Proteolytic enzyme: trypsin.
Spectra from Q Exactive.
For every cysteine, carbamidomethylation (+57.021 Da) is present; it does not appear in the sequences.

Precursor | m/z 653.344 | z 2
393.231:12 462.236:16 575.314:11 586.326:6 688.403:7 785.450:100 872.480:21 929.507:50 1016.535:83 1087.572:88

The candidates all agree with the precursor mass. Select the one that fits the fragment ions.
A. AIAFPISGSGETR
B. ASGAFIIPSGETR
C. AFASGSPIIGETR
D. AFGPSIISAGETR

The answer is C. The b and y ions that match come to 1 for A, 2 for B, 9 for C and 2 for D.

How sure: very strong
Annotation:
- y4, 462.236
- y5 +I, 575.314
- y6 +I, 688.403
- y7 +P, 785.450
- y7^2+, 393.231
- y8 +S, 872.480
- y9 +G, 929.507
- y10 +S, 1016.535
- y11 +A, 1087.572